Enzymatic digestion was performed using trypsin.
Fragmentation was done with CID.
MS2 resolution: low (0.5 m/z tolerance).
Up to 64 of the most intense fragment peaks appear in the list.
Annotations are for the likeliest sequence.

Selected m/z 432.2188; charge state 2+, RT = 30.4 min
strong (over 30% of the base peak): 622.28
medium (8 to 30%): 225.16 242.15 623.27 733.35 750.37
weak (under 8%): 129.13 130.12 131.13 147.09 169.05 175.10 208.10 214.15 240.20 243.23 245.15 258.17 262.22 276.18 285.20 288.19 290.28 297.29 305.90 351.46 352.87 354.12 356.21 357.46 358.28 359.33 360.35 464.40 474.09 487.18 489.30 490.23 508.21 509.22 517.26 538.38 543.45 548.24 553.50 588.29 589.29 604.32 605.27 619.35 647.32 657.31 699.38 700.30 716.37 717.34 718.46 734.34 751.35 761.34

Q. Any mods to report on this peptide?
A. No, there is none to report.

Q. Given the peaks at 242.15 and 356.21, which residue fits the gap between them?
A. Between the peaks lies a gap of 114.06, matching asparagine (N), for which the residue mass is 114.04.

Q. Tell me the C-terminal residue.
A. K (lysine).

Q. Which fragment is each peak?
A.
147.09 y1
225.16 b2-NH3
242.15 b2
276.18 y2
356.21 b3
508.21 y4
509.22 y4 M+1
588.29 b5
589.29 b5 M+1
604.32 y5-H2O
605.27 y5-NH3
622.28 y5
623.27 y5 M+1
733.35 y6-NH3
734.34 y6-NH3 M+1
750.37 y6
751.35 y6 M+1

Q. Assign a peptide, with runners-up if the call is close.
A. {"LQNMTEK": 0.99}

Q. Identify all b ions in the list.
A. b2, b3 and b5.

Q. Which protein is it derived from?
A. Nucleotide-gated potassium channel protein (AZI86_00675, A0A150WMM9, Bdellovibrio bacteriovorus), residues 112 to 118; number of other genes with the same peptide: 3.